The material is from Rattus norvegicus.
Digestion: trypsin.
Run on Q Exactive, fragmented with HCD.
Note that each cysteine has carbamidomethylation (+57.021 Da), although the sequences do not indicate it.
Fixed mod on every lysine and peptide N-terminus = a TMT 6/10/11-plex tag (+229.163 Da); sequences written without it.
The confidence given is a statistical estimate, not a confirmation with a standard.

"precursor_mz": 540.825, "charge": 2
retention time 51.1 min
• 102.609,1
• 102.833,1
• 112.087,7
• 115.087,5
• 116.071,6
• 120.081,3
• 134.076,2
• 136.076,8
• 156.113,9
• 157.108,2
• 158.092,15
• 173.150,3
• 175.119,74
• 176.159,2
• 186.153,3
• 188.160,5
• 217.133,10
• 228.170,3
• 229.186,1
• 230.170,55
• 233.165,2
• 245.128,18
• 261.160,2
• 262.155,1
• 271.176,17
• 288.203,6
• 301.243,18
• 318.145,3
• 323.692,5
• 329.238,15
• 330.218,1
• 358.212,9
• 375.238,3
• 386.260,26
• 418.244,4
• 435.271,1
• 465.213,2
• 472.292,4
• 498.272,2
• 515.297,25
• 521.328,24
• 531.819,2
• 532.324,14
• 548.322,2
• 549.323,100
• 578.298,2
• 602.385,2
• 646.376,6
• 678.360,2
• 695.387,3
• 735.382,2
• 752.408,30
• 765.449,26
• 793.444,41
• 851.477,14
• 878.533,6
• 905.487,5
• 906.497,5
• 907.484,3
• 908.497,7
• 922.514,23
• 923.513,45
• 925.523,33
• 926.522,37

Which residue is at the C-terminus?
That is arginine (R).

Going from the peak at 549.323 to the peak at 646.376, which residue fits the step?
The difference is 97.053, which corresponds to proline (P), residue mass 97.053.

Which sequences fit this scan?
VGYPFLR 99%

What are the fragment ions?
112.09: imm. R-NH3 | 120.08: imm. F | 136.08: imm. Y | 157.11: y1-H2O | 158.09: y1-NH3 | 175.12: y1 | 217.13: PF-CO internal | 230.17: whole tag | 233.17: FL-CO internal | 245.13: PF internal | 261.16: FL internal | 271.18: y2-NH3 | 288.20: y2 | 301.24: a1 | 318.15: GYP internal | 329.24: b1 | 358.21: PFL internal | 386.26: b2 | 418.24: y3-NH3 | 435.27: y3 | 465.21: GYPF internal | 515.30: y4-NH3 | 521.33: a3 | 531.82: parent-H2O++ | 532.32: y4 | 549.32: b3 | 646.38: b4 | 678.36: y5-NH3 | 695.39: y5 | 735.38: y6-NH3 | 752.41: y6 | 765.45: a5 | 793.44: b5